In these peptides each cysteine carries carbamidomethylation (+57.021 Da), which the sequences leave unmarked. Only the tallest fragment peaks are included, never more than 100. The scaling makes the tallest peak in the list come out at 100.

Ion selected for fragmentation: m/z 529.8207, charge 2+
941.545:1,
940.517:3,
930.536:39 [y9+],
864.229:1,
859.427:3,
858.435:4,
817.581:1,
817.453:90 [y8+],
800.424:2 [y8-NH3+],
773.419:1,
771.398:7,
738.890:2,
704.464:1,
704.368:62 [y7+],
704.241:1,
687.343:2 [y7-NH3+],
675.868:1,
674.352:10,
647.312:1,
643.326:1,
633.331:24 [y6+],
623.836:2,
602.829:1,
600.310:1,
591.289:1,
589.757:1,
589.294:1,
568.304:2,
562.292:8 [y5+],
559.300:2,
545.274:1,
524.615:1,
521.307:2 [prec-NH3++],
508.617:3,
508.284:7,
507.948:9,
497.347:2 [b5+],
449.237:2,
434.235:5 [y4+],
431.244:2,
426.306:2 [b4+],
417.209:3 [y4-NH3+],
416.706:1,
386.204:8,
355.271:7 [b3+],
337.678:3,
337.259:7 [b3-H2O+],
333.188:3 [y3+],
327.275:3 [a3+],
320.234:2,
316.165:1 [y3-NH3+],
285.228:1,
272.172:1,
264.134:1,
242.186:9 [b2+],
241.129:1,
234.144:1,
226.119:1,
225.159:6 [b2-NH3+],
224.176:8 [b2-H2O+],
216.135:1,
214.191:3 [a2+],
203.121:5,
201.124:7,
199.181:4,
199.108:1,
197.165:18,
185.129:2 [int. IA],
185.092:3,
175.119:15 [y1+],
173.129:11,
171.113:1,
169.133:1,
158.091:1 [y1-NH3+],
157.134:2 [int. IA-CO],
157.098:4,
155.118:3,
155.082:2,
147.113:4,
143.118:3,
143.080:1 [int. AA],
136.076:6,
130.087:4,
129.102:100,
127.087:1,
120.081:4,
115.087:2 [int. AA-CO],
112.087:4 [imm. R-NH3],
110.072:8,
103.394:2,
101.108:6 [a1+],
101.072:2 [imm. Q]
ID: KLIAAQTGTR
Assignment confidence: firm, 99%
PTMs: none
Calculated mass: 1057.6244 Da
Precursor mass error: +2.3 ppm
Share of listed intensity explained: 53%
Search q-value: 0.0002

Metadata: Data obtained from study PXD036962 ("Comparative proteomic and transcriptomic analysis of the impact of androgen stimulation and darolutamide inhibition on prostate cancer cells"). The sample was obtained from Homo sapiens. Conditions of this sample: strain: VCaP; material: prostate cancer cell line. The protein sample was treated with trypsin for digestion. Recorded with HCD fragmentation (instrument: Q Exactive Plus).